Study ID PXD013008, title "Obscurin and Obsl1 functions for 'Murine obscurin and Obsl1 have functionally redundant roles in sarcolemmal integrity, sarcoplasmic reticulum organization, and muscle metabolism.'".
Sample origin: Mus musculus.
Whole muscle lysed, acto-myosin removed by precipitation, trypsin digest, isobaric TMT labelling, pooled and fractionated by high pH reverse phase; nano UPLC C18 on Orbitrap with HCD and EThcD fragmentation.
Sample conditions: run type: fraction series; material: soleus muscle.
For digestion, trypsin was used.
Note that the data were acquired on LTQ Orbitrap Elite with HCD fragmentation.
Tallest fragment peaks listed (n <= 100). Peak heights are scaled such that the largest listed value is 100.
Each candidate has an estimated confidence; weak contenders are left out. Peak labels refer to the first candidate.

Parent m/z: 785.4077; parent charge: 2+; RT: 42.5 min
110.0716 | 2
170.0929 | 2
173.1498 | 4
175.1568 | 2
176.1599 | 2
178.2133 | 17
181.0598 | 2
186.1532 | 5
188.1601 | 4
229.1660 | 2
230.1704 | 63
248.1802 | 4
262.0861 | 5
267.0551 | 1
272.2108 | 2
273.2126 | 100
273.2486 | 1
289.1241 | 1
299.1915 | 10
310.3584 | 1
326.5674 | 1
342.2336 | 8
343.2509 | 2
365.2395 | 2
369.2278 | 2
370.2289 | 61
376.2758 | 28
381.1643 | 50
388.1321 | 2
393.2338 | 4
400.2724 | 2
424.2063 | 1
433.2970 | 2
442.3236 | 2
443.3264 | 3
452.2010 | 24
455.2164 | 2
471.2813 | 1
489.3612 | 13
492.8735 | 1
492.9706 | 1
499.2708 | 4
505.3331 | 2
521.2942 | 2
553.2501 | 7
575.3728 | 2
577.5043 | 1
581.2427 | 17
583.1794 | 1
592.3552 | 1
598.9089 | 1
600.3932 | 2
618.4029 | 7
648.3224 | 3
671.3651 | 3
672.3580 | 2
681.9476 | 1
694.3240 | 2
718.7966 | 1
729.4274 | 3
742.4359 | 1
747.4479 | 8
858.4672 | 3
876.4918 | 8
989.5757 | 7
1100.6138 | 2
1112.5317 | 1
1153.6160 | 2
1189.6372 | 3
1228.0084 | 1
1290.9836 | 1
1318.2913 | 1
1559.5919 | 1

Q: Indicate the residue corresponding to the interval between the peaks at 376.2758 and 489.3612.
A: Gap 113.0854: leucine or isoleucine (L/I), residue mass 113.0841.

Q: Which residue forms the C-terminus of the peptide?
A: Lysine, written K.

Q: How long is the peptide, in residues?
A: Residues: 9.

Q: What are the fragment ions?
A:
m/z 376.2758: y1
m/z 489.3612: y2
m/z 618.4029: y3
m/z 747.4479: y4
m/z 876.4918: y5
m/z 989.5757: y6
m/z 1189.6372: y8
m/z 381.1643: b1
m/z 452.2010: b2
m/z 581.2427: b3
m/z 694.3240: b4
m/z 600.3932: y3-H2O
m/z 729.4274: y4-H2O
m/z 858.4672: y5-H2O
m/z 1100.6138: y7-H2O
m/z 424.2063: a2
m/z 553.2501: a3
m/z 388.1321: EEE internal
m/z 230.1704: intact tag

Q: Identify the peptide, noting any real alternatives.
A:
1) (+229.16)-C(+47.98)AELEEELK(+229.16) | 90%

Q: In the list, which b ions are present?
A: b1, b2, b3 and b4.

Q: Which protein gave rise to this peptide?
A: Tropomyosin alpha-1 chain (Tpm1, P58771), residues 190 to 198.

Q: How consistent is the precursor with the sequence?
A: The expected m/z is 785.4077, making the error -0.1 ppm.